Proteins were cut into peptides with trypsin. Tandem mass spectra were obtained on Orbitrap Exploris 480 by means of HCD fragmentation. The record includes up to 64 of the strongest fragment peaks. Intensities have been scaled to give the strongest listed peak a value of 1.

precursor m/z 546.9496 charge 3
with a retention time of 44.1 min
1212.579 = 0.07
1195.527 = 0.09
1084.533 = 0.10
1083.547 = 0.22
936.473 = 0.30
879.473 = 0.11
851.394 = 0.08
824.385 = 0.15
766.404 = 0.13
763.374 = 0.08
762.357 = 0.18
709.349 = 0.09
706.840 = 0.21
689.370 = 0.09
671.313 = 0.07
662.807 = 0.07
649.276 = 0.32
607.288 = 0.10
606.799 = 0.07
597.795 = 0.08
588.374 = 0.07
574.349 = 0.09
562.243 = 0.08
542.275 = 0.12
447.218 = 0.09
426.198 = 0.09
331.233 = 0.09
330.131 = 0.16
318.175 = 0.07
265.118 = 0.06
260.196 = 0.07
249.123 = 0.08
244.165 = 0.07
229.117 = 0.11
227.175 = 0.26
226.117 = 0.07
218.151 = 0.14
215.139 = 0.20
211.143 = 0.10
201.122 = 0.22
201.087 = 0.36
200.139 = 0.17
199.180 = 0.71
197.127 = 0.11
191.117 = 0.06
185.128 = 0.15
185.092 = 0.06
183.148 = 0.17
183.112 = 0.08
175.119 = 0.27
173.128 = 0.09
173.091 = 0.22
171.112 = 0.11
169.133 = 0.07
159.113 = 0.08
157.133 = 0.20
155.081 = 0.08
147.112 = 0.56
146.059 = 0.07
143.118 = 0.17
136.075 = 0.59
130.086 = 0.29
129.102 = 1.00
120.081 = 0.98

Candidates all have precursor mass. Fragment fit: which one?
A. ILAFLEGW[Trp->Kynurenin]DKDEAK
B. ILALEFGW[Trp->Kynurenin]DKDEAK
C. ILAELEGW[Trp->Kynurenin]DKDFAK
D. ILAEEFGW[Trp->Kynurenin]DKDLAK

D fits best. The number of matched b and y ions is 7 for A, 6 for B, 9 for C and 15 for D.

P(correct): 85%
Peak labels: 120.08 immonium F | 129.10 y1-H2O | 130.09 y1-NH3 | 147.11 y1 | 157.13 internal LA-CO | 173.09 internal AE-CO | 185.13 internal LA | 199.18 a2 | 200.14 y2-H2O | 201.09 internal AE | 201.12 y2-NH3 | 218.15 y2 | 227.18 b2 | 229.12 internal DL | 330.13 internal AEE | 331.23 y3 | 542.28 y9^2+ | 574.35 y5 | 597.80 y10-H2O^2+ | 606.80 y10^2+ | 662.81 y11-NH3^2+ | 671.31 y11^2+ | 689.37 y6 | 706.84 y12^2+ | 763.37 y13^2+ | 879.47 y7 | 936.47 y8 | 1083.55 y9 | 1212.58 y10